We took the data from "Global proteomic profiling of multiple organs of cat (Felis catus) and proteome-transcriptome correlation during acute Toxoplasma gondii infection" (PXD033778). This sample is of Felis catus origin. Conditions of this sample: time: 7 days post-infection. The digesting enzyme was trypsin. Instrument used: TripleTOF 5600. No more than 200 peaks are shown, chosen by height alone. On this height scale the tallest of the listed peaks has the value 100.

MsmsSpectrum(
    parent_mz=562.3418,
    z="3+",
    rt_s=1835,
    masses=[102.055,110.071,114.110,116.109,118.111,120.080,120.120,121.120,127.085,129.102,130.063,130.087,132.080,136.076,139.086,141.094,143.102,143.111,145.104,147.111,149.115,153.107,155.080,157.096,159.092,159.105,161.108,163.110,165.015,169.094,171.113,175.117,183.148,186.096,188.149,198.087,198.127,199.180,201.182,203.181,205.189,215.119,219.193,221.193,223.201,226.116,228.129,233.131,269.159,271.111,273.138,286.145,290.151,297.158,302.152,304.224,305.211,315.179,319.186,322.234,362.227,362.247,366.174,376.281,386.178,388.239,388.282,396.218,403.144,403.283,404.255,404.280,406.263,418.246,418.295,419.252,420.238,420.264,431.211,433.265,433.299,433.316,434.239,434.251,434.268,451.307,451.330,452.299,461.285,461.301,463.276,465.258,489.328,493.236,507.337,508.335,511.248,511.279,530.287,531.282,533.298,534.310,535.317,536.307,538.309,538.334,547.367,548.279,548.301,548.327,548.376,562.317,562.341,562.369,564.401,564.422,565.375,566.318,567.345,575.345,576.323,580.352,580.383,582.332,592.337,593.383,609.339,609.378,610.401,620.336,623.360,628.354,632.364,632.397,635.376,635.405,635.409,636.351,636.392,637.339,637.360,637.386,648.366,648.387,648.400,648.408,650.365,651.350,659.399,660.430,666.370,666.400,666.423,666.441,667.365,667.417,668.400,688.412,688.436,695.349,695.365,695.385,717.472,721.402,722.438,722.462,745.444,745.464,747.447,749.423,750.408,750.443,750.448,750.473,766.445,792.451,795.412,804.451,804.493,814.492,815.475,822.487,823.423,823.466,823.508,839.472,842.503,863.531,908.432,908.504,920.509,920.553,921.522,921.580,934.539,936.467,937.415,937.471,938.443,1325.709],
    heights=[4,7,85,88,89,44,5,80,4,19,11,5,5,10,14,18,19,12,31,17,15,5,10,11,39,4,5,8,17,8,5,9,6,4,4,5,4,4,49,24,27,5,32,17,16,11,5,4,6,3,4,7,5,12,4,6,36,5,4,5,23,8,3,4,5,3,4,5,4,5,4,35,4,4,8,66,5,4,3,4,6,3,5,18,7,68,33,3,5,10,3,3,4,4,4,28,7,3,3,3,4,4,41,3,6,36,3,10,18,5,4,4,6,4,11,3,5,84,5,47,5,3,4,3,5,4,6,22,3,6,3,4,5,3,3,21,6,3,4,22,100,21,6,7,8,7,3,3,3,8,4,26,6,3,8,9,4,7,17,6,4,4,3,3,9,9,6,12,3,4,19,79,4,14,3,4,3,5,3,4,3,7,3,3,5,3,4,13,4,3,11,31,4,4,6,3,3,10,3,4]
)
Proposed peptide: [+304.2054]-NFALLGVGTGK[+304.2054] - 99%
Mods: an iTRAQ 8-plex tag on the N-terminus and an iTRAQ 8-plex tag on K11
Precursor mass error: -5.8 ppm
Share of listed intensity explained: 40%
Stretches of unproven order: none
Ion assignments:
tag reporter: 114.110
tag reporter: 116.109
tag reporter: 118.111
tag reporter: 120.120
tag reporter: 121.120
tag ion: 305.211
b1: 419.252
y1: 451.307
y2: 508.335
a2: 538.334
b2-H2O: 548.301
p+++: 562.341
b2: 566.318
y3: 609.378
b3-NH3: 620.336
b3: 637.360
y4-H2O: 648.400
y4: 666.400
y5-H2O: 747.447
b4: 750.443
y6-H2O: 804.493
y6: 822.487
b5: 863.531
b6: 920.553